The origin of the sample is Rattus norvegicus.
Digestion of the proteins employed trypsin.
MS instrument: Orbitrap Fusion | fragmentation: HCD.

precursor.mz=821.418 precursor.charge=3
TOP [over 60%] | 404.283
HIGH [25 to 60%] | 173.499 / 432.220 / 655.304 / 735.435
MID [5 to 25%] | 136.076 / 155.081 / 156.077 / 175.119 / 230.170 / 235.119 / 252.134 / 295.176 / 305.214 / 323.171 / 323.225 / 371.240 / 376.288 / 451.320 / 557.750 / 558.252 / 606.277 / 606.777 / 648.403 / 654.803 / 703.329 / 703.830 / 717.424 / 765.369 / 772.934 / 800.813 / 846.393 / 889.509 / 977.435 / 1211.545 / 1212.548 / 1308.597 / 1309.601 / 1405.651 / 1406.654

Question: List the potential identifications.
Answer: {"[TMTpro]-VPFSPGPAPPPHMGELDQER": 0.99}

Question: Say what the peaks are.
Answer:
y1	175.119
y3	432.220
y7	846.393
y8	977.435
y9++	557.750
y10	1211.545
y10++	606.277
y11	1308.597
y11++	654.803
y12	1405.651
y12++	703.329
b1	404.283
b3	648.403
b4	735.435
b6	889.509
b4-H2O	717.424
a1	376.288
internal PG	155.081
internal PH	235.119
internal PGP	252.134
internal PGPA	323.171
tag ion	305.214